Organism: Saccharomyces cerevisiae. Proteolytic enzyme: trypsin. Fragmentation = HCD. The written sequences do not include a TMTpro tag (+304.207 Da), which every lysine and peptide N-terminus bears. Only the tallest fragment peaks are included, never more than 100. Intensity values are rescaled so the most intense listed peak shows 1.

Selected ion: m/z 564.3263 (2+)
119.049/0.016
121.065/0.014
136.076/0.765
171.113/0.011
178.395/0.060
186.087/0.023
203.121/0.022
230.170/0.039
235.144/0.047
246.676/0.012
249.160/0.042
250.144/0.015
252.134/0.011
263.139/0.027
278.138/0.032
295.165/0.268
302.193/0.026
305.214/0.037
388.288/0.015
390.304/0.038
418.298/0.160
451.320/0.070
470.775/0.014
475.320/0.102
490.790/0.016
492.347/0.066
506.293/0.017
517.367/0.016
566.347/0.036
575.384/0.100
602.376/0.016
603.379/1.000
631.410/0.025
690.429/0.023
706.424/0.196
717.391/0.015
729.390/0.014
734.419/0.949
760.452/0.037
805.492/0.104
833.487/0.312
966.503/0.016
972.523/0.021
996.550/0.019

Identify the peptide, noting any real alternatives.
LGQMVYI, high

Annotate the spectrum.
136.076 (Y immonium), 186.087 (int(GQ)), 235.144 (int(VY-CO)), 263.139 (int(VY)), 295.165 (y2), 305.214 (intact tag), 390.304 (a1), 418.298 (b1), 475.320 (b2), 575.384 (a3), 603.379 (b3), 706.424 (a4), 717.391 (b4-NH3), 734.419 (b4), 805.492 (a5), 833.487 (b5), 996.550 (b6)

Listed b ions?
b1, b2, b3, b4, b5 and b6.

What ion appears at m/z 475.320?
Peak m/z 475.320 -> b2: the first 2 residues (LG), charge 1+.

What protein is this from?
Small ribosomal subunit protein mS45 (MRPS35, P53292), residues 339 to 345.

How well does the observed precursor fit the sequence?
Theoretical m/z 564.3263; mass error -0.1 ppm.